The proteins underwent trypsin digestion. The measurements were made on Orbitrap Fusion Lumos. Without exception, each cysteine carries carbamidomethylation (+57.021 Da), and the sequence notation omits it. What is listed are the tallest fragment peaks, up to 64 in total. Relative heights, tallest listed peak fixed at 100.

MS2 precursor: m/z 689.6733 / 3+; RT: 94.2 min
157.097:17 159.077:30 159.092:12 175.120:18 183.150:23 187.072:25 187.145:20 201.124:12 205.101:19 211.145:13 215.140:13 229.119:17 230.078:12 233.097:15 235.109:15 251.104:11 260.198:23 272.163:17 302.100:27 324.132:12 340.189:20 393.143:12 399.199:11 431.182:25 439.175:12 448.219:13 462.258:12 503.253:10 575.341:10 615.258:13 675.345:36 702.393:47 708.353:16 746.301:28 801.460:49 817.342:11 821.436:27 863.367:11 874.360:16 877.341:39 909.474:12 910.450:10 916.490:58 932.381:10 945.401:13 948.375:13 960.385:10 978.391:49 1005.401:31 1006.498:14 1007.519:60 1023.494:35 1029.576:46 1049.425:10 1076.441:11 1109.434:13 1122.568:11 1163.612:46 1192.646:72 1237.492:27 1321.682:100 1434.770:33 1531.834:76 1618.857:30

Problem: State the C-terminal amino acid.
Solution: Arginine, symbol R.

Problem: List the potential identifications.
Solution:
#1 DADFSPIEYLDVGKENVR: almost certain

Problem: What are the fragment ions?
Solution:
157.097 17 n/a
159.077 30 a2
159.092 12 n/a
175.120 18 y1
183.150 23 n/a
187.072 25 b2
187.145 20 n/a
201.124 12 n/a
205.101 19 n/a
211.145 13 n/a
215.140 13 n/a
229.119 17 n/a
230.078 12 n/a
233.097 15 n/a
235.109 15 n/a
251.104 11 n/a
260.198 23 n/a
272.163 17 n/a
302.100 27 b3
324.132 12 n/a
340.189 20 int(PIE)
393.143 12 n/a
399.199 11 n/a
431.182 25 n/a
439.175 12 n/a
448.219 13 n/a
462.258 12 n/a
503.253 10 int(PIEY)
575.341 10 n/a
615.258 13 n/a
675.345 36 n/a
702.393 47 y6
708.353 16 n/a
746.301 28 n/a
801.460 49 y7
817.342 11 n/a
821.436 27 n/a
863.367 11 n/a
874.360 16 n/a
877.341 39 n/a
909.474 12 n/a
910.450 10 n/a
916.490 58 y8
932.381 10 n/a
945.401 13 n/a
948.375 13 n/a
960.385 10 n/a
978.391 49 n/a
1005.401 31 n/a
1006.498 14 n/a
1007.519 60 n/a
1023.494 35 n/a
1029.576 46 y9
1049.425 10 n/a
1076.441 11 n/a
1109.434 13 n/a
1122.568 11 n/a
1163.612 46 n/a
1192.646 72 y10
1237.492 27 n/a
1321.682 100 y11
1434.770 33 y12
1531.834 76 y13
1618.857 30 y14